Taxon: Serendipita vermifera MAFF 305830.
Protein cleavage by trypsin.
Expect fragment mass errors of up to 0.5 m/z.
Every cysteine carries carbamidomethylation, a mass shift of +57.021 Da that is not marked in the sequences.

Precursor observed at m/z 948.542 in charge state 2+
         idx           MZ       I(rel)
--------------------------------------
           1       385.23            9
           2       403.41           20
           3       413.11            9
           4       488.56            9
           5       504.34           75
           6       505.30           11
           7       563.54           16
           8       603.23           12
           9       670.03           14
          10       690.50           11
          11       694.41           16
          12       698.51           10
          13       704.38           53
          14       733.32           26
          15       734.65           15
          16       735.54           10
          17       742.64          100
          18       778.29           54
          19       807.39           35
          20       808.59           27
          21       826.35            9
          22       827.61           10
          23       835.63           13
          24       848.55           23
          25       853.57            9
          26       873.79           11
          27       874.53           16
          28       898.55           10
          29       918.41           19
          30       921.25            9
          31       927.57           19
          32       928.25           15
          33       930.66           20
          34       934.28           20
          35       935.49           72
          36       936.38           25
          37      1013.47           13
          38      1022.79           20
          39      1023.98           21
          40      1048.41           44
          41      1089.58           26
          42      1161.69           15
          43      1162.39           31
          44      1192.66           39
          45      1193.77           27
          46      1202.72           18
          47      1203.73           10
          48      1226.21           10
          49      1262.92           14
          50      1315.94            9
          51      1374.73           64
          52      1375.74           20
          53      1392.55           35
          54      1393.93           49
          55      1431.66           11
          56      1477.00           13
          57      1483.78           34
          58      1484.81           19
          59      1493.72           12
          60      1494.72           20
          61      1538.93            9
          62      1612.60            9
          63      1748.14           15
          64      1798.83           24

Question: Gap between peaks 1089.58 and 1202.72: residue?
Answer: The spacing of 113.14 matches leucine or isoleucine (L/I), whose residue mass is 113.08.

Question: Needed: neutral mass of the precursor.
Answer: 1895.069 Da, calculated as (m/z − 1.00728) × 2.

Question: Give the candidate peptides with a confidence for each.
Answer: DIIAPALIQSGLTVTQQK, probability 0.99

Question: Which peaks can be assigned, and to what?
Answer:
385.23 a4 or y3-H2O
413.11 b4
504.34 y4
505.30 y4 iso1
603.23 y5
694.41 b7
704.38 y6
742.64 y14++
778.29 y15++
807.39 b8
874.53 y8
918.41 b9-NH3
935.49 b9
936.38 b9 iso1
1089.58 y10
1192.66 b12
1193.77 b12 iso1
1202.72 y11
1203.73 y11 iso1
1374.73 b14-H2O
1483.78 y14
1484.81 y14 iso1
1493.72 b15

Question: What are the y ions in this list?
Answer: y4, y5, y6, y8, y10, y11, y14 and y15.

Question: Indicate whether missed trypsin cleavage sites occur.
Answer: No missed cleavages.

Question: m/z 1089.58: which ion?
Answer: mz=1089.58; ion=y10; description=the last 10 residues (QSGLTVTQQK), charge 1+